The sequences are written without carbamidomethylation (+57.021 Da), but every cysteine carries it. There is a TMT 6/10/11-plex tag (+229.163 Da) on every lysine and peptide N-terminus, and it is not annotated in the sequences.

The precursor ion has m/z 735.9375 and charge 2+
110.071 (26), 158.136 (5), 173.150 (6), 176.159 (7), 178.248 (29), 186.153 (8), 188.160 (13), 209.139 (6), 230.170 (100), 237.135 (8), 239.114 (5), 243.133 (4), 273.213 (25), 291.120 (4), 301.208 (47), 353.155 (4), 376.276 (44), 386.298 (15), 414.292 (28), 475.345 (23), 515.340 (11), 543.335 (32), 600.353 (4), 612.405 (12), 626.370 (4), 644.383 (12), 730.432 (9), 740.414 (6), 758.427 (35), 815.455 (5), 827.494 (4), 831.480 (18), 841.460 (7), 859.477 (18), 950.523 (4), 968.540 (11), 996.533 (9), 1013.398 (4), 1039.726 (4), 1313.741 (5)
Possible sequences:
1) ALETNTHVK (prob. 0.99)
PTMs: only the fixed ones; Formula: C59[13C]8H113N15[15N]2O19; Precursor mass error: -0.2 ppm; Bonds covered: 8 of 8; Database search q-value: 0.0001
Peak identities: {"tag ion": 230.170, "b1": 301.208, "y1": 376.276, "b5": 758.427, "b3": 543.335, "b2": 414.292, "Imm-H": 110.071, "a1": 273.213, "y2": 475.345, "a6": 831.480, "b6": 859.477, "a2": 386.298, "y3": 612.405, "b4": 644.383, "a7": 968.540, "a3": 515.340, "a5": 730.432, "b7": 996.533, "internal HV": 237.135, "b6-H2O": 841.460, "internal HV-CO": 209.139, "b5-H2O": 740.414, "internal TH": 239.114, "b4-H2O": 626.370, "internal NTH": 353.155, "y5": 827.494, "internal LE": 243.133}

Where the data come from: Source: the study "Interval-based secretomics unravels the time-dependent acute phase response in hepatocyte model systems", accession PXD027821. Sample source (organism): Homo sapiens. Sample conditions: material: secretome (cell culture supernatant). Cleaved with trypsin. The instrument in this experiment was Q Exactive.